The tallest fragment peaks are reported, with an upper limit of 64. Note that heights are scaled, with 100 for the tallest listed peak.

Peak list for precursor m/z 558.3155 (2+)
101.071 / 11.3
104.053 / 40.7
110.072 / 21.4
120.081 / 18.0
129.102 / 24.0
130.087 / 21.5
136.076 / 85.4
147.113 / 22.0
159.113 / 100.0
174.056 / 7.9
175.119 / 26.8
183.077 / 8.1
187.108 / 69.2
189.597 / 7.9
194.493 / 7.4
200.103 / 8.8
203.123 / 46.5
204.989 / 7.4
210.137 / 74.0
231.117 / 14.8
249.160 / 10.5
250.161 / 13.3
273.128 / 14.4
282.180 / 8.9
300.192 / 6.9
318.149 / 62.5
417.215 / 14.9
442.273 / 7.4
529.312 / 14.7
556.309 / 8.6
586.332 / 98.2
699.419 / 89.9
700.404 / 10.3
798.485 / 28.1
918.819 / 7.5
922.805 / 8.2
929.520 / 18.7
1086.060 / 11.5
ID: SVMVLGSGPIR 99%
Elemental formula: C48H86N14O14S | Backbone bonds with an ion: 7 of 10 | Order not shown by the fragments: S1-V2, G8-I10
Explained peaks:
a2+ 159.113
y6+ 586.332
y7+ 699.419
b2+ 187.108
b3+ 318.149
internal VM-CO 203.123
immonium M 104.053
y8+ 798.485
y1+ 175.119
y9+ 929.520
b4+ 417.215
internal VM 231.117
y5+ 529.312
y4+ 442.273

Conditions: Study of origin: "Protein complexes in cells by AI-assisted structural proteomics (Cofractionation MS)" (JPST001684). This one is from Bacillus subtilis subsp. subtilis str. 168. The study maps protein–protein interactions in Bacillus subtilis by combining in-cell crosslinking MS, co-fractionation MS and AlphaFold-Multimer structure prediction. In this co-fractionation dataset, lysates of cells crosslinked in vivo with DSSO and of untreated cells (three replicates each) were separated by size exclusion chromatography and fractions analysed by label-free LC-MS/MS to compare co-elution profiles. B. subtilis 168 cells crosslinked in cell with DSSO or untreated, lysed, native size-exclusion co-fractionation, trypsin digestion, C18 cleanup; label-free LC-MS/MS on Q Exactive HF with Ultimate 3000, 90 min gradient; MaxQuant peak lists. Sample conditions: strain: 168. Digestion was done with trypsin.